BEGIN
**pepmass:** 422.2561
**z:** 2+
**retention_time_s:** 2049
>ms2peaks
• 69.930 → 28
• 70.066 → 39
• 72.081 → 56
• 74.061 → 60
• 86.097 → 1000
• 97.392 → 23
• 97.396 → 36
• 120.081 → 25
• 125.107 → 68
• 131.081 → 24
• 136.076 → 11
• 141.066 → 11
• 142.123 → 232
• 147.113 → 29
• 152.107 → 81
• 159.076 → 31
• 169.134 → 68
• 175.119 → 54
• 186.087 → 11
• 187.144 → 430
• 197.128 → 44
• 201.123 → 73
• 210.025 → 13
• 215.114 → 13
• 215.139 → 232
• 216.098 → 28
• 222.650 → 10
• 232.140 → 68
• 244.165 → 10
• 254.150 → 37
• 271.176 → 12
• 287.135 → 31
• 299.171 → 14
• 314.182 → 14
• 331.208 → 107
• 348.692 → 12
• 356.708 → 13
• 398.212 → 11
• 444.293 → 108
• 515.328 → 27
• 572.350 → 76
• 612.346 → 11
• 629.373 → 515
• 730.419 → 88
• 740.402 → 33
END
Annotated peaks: y1 +R at 175.119; y2 +G at 232.140; y3 +V at 331.208; y4 +L at 444.293; y4^2+ at 222.650; y5 +A at 515.328; y6 +G at 572.350; y7 +G at 629.373; y8 +T at 730.419; b2 +LT at 215.139; y2-NH3 at 215.114; y3-NH3 at 314.182; y7-NH3 at 612.346; y8-H2O^2+ at 356.708; b2-H2O at 197.128; b3-H2O at 254.150; a2 at 187.144; a3 at 244.165; int. TG-CO at 131.081; int. TG-H2O at 141.066; int. TG at 159.076; int. GGA at 186.087; int. TGG at 216.098; int. TGGA at 287.135; int. GGAL at 299.171; immonium V at 72.081; immonium T at 74.061; immonium L/I at 86.097
Best candidate: LTGGALVGR 0.99
Chemical formula: C36H66N12O11 | Intensity explained: 80% | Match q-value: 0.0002

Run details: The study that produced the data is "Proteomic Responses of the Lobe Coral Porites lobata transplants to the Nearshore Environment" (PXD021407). Species: Porites lobata. Conditions of this sample: material: coral fragment; extract: host S9 post-mitochondrial protein fraction, tryptic digest. Cleavage enzyme: trypsin. MS instrument: Q Exactive | fragmentation: HCD.